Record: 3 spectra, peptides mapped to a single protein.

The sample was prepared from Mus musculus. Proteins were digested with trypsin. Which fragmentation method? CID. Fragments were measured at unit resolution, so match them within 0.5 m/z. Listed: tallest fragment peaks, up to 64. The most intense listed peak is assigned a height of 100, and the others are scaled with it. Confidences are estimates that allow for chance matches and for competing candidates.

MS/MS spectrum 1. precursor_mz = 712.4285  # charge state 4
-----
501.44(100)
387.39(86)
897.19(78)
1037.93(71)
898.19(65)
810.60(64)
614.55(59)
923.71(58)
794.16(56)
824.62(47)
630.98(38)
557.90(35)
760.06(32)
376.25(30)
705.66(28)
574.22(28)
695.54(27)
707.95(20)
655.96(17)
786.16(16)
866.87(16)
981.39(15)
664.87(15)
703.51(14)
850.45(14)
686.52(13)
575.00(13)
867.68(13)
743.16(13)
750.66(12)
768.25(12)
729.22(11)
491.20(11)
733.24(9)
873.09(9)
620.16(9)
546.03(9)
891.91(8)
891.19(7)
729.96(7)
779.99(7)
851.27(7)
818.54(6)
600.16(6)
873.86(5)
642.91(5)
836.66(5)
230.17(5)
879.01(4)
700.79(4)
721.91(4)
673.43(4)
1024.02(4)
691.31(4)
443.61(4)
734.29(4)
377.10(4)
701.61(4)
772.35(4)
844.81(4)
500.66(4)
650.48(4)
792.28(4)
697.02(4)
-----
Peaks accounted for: 376.25 (y_1 +K[TMT6plex]), 491.20 (y_2 +D), 620.16 (y_3 +E), 733.24 (y_4 +L), 546.03 (y_5++ +K[TMT6plex]), 630.98 (y_7++ +IG), 695.54 (y_8++ +E), 760.06 (y_9++ +E), 810.60 (y_10++ +T), 866.87 (y_11++ +L), 923.71 (y_12++ +L), 981.39 (y_13++ +D), 1037.93 (y_14++ +I), 387.39 (b_3++ +[TMT6plex]-K[TMT6plex]AD), 501.44 (b_5++ +ID), 557.90 (b_6++ +L), 614.55 (b_7++ +L), 664.87 (b_8++ +T), 794.16 (b_10++ +EE), 850.45 (b_11++ +I), 879.01 (b_12++ +G), 705.66 (b_13+++ +K[TMT6plex]), 743.16 (b_14+++ +L), 824.62 (b_16+++ +ED), 655.96 (b_8-H2O++), 707.95 (precursor-H2O++++), 377.10 (y_1 isotope), 734.29 (y_4 isotope)
Leading candidate: [TMT6plex]-K[TMT6plex]ADIDLLTEEIGK[TMT6plex]LEDK[TMT6plex], almost certain

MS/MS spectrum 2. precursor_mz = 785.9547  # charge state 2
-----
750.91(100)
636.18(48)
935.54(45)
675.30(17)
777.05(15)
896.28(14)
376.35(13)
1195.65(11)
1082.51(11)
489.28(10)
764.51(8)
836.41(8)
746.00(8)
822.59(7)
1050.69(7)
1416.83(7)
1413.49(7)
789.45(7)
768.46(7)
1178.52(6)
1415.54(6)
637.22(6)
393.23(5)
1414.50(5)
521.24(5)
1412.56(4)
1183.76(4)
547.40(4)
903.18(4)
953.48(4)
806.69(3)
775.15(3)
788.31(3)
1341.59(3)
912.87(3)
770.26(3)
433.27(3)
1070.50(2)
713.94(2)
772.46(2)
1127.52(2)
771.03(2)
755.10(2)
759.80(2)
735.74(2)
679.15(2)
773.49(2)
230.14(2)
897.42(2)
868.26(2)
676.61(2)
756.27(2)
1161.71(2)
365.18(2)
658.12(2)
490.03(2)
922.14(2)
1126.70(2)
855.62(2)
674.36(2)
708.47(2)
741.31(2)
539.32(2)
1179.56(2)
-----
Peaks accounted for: 376.35 (y_1 +K[TMT6plex]), 489.28 (y_2 +L), 675.30 (y_3 +W), 935.54 (y_5 +FL), 1050.69 (y_6 +D), 393.23 (b_1 +[TMT6plex]-Y), 521.24 (b_2 +Q), 636.18 (b_3 +D), 896.28 (b_5 +FL), 1082.51 (b_6 +W), 1195.65 (b_7 +L), 365.18 (a_1), 777.05 (precursor-H2O++), 637.22 (b_3 isotope), 897.42 (b_5 isotope)
Leading candidate: [TMT6plex]-YQDFLWLK[TMT6plex], almost certain

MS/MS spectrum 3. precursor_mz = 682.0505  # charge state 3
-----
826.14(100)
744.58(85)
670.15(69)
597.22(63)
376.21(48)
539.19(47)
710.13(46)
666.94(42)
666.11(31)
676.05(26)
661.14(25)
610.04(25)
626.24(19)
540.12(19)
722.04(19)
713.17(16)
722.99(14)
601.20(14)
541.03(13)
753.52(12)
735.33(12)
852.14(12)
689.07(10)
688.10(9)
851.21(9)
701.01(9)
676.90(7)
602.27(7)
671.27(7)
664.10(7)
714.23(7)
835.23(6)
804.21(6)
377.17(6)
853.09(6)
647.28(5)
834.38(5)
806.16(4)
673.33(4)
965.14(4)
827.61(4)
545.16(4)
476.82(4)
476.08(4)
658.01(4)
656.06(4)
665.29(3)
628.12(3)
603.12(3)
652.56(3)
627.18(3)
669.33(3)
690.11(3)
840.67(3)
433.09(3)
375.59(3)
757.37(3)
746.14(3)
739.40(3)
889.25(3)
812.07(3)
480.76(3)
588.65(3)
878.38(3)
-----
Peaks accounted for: 376.21 (y_1 +K[TMT6plex]), 539.19 (y_2 +Y), 626.24 (y_3 +S), 713.17 (y_4 +S), 476.08 (b_2 +[TMT6plex]-VF), 610.04 (b_9++), 666.11 (b_10++ +L), 710.13 (b_11++ +S), 753.52 (b_12++ +S), 701.01 (b_11-H2O++), 744.58 (b_12-H2O++), 826.14 (y_5 or b_13-H2O++), 676.05 (precursor-H2O+++), 377.17 (y_1 isotope), 540.12 (y_2 isotope), 627.18 (y_3 isotope), 714.23 (y_4 isotope)
Leading candidate: [TMT6plex]-VFLTAQAEELSSYK[TMT6plex], almost certain

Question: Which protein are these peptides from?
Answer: Sorting nexin-7 (Snx7, Q9CY18).

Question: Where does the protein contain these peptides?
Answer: YQDFLWLK (74-81), VFLTAQAEELSSYK (142-155), KADIDLLTEEIGKLEDK (306-322).

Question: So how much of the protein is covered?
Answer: 39 of 387 residues (10%).